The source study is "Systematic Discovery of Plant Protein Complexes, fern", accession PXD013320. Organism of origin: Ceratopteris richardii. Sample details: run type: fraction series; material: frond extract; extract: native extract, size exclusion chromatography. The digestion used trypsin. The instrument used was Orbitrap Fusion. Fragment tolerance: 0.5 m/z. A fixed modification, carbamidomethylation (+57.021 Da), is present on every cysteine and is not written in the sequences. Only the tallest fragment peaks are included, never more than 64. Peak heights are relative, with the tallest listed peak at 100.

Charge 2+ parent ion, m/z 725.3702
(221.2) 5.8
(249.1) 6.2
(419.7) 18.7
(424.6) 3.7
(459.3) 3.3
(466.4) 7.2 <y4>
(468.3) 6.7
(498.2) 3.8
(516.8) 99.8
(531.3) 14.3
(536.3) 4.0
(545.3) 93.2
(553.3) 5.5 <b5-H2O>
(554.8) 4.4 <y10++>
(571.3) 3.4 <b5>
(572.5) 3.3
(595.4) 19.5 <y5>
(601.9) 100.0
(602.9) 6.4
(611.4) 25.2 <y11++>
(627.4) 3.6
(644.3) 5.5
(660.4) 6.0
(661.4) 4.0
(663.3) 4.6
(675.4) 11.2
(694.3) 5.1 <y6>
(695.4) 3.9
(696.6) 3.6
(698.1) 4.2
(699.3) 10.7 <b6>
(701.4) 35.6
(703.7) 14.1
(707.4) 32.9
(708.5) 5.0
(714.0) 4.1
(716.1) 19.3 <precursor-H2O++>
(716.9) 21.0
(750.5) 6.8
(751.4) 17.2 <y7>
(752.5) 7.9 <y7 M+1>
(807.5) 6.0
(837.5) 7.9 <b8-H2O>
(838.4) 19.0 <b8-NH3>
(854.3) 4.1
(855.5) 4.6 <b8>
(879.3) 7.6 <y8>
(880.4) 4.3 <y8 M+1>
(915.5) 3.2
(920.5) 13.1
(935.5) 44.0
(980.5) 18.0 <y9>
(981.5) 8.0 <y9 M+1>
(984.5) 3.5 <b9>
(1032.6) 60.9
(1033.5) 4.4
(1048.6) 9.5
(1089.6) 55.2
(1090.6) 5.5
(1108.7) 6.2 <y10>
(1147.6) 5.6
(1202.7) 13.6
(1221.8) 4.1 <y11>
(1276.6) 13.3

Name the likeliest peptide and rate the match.
1) EVLQTQGVEFGSR [very high, 99%]

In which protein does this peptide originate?
trans-cinnamate 4-monooxygenase (KP509_14G080000, A0A8T2T9K2), residues 102 to 114.

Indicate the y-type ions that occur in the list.
y4, y5, y6, y7, y8, y9, y10 and y11.

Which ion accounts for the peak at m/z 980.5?
At m/z 980.5 the ion is y9, which denotes the last 9 residues (TQGVEFGSR), charge 1+.